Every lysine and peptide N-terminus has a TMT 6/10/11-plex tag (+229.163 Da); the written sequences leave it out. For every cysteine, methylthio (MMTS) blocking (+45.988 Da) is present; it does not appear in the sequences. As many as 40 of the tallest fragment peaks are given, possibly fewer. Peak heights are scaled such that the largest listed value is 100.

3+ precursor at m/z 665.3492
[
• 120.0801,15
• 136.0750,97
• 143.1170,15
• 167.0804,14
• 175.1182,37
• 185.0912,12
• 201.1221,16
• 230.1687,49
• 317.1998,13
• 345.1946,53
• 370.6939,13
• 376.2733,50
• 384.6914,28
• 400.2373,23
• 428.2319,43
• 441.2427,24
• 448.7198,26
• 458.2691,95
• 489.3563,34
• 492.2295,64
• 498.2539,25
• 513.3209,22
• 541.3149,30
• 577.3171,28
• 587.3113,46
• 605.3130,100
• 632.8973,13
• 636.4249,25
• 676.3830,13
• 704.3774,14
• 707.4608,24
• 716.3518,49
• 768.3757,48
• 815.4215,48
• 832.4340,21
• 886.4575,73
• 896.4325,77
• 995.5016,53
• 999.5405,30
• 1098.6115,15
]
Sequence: DM(ox)LYQVLAVEEPSVR - 99%
Mods: oxidation on M2; Elemental formula: C85[13C]4H145N20[15N]O28S; Theoretical neutral mass: 1993.0393 Da; Precursor error: -6.8 ppm; Intensity explained: 77%; Observed mass: 1993.026 Da; Residues whose order the peaks leave open: P12-V14
Fragment annotation:
[
• 120.0801,15 (?)
• 136.0750,97 (immonium Y)
• 143.1170,15 (?)
• 167.0804,14 (PS-18 internal)
• 175.1182,37 (y1)
• 185.0912,12 (PS internal)
• 201.1221,16 (?)
• 230.1687,49 (whole tag)
• 317.1998,13 (a1)
• 345.1946,53 (b1)
• 370.6939,13 (?)
• 376.2733,50 (?)
• 384.6914,28 (?)
• 400.2373,23 (?)
• 428.2319,43 (b2-64)
• 441.2427,24 (y4-17)
• 448.7198,26 (?)
• 458.2691,95 (y4)
• 489.3563,34 (?)
• 492.2295,64 (b2)
• 498.2539,25 (?)
• 513.3209,22 (?)
• 541.3149,30 (b3-64)
• 577.3171,28 (a3)
• 587.3113,46 (y5)
• 605.3130,100 (b3)
• 632.8973,13 (?)
• 636.4249,25 (?)
• 676.3830,13 (?)
• 704.3774,14 (b4-64)
• 707.4608,24 (?)
• 716.3518,49 (y6)
• 768.3757,48 (b4)
• 815.4215,48 (y7)
• 832.4340,21 (b5-64)
• 886.4575,73 (y8)
• 896.4325,77 (b5)
• 995.5016,53 (b6)
• 999.5405,30 (y9)
• 1098.6115,15 (y10)
]

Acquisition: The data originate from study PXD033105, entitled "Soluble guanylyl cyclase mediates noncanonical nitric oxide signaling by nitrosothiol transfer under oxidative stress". Species listed for the study: Mus musculus and Rattus norvegicus. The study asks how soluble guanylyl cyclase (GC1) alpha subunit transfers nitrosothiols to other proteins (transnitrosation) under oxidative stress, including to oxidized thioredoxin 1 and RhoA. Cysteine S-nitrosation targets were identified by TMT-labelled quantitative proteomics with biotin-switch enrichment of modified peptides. Digestion enzyme: trypsin. Data were collected on Q Exactive HF.